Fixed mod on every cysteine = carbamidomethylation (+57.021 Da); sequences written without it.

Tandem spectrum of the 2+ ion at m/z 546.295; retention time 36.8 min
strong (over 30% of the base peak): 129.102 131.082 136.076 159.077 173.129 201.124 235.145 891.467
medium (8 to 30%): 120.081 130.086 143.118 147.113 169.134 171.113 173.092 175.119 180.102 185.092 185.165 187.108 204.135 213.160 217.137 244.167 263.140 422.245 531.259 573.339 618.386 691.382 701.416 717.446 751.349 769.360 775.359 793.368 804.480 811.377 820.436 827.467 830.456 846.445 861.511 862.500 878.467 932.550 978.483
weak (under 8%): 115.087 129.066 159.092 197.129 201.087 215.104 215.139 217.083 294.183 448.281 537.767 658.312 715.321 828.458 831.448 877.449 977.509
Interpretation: TVAELM[+15.9949]NIGK - secure, 99%
Mods: oxidation on M6
Calculated monoisotopic mass: 1090.5692 Da
Share of listed intensity explained: 28%
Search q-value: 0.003
Peak assignments:
y_1-H2O: 129.102
y_1-NH3: 130.086
y_1: 147.113
a_2: 173.129
y_2-NH3: 187.108
b_2: 201.124
y_2: 204.135
a_3: 244.167
y_6: 691.382
y_8-CH4SO: 827.467
y_8: 891.467

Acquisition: Digestion was done with trypsin. Spectrometer: Orbitrap Fusion Lumos.